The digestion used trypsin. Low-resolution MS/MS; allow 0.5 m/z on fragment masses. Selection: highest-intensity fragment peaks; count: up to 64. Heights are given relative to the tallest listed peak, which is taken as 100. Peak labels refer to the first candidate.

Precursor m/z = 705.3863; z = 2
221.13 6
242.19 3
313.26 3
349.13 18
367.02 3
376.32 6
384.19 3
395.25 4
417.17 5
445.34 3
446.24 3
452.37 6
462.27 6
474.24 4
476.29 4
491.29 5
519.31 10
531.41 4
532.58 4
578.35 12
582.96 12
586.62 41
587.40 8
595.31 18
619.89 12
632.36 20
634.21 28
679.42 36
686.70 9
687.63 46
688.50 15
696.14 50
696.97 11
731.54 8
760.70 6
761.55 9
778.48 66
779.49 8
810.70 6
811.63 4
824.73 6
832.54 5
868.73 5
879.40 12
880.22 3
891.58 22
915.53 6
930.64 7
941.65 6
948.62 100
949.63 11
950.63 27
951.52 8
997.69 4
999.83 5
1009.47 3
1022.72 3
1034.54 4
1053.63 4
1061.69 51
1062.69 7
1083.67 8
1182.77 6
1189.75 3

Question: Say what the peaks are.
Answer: y3 +TKK = 376.32; y5 +SD = 578.35; y6 +T = 679.42; y7 +V = 778.48; y8 +I = 891.58; y9 +G = 948.62; y10 +L = 1061.69; y10^2 = 531.41; y11 +Q = 1189.75; y11^2 = 595.31; b2 +GY = 221.13; b3 +Q = 349.13; b4 +L = 462.27; b5 +G = 519.31; b6 +I = 632.36; b7 +V = 731.54; b8 +T = 832.54; b10 +SD = 1034.54; y4-NH3 = 474.24; y7-NH3 = 761.55; y9-H2O = 930.64; y11-H2O^2 = 586.62; b4-NH3 = 445.34; precursor-H2O^2 = 696.14; y7 M+1 = 779.49; y9 M+1 = 949.63; y10 M+1 = 1062.69

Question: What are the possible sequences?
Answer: {"GYQLGIVTSDTKK": "99%"}

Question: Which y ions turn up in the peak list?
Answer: y3, y5, y6, y7, y8, y9, y10 and y11.

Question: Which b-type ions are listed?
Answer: b2, b3, b4, b5, b6, b7, b8 and b10.

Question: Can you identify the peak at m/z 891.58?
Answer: m/z 891.58 = y8; the last 8 residues (IVTSDTKK), charge 1+.